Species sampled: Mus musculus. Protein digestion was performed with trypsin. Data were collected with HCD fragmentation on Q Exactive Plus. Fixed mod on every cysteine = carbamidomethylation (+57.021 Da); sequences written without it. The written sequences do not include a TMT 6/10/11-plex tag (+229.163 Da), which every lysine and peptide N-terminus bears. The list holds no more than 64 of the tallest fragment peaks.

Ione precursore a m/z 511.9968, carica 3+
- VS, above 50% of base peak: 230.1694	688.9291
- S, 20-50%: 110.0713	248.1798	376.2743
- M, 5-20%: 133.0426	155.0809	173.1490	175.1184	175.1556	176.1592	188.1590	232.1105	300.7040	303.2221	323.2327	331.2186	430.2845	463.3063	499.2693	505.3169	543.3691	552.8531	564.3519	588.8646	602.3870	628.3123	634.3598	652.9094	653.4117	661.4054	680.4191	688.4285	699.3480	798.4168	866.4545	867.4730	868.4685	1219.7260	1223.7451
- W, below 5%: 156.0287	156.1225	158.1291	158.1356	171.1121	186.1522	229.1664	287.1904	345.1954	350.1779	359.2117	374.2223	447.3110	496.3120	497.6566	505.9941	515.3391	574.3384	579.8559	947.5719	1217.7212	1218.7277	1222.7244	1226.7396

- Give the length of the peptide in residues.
  7 amino acid residues.

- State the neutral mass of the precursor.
  Neutral mass: 1532.969 Da; formula: (m/z − 1.00728) × 3.

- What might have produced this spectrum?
    TVIKEEK (99%)

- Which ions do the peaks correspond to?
  230.1694 intact tag
303.2221 a_1
331.2186 b_1
376.2743 y_1
430.2845 b_2
496.3120 y_4++
505.3169 y_2
505.9941 p-H2O+++
515.3391 b_5++
543.3691 b_3
552.8531 y_5++
579.8559 b_6++
602.3870 y_6++
634.3598 y_3

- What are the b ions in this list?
  b1, b2, b3, b5 and b6.

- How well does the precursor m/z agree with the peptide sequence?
  We calculate m/z 511.9988, so the error is -3.9 ppm.

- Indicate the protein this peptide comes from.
  Nuclear speckle splicing regulatory protein 1 (Nsrp1, Q5NCR9), residues 206 to 212.